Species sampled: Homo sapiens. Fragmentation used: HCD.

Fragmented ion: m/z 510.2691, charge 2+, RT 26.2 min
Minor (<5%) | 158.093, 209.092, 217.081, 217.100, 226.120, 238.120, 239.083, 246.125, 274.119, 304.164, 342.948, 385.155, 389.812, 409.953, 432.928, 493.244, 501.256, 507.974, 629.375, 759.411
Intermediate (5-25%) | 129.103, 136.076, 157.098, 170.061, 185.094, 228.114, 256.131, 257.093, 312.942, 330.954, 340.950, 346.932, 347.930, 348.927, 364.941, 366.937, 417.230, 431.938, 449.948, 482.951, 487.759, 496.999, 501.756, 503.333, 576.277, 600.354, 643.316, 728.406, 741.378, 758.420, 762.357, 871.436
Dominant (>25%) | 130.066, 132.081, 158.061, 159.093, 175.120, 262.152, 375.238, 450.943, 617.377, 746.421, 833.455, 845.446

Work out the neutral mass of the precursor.
In daltons, 1018.524, from (m/z − 1.00728) × 2.

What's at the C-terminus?
Arginine, i.e. R.

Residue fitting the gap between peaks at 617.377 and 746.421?
The gap equals 129.044 and corresponds to glutamate (E), which has a residue mass of 129.043.

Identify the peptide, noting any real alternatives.
WSENKLSR
Confidence: 0.99

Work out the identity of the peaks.
159.093: W immonium
833.455: y7
746.421: y6
375.238: y3
617.377: y5
262.152: y2
175.120: y1
503.333: y4
417.230: y7++
501.756: precursor-NH3++
728.406: y6-H2O
600.354: y5-NH3
274.119: b2
158.093: y1-NH3
246.125: a2
385.155: b3-H2O
217.081: internal SE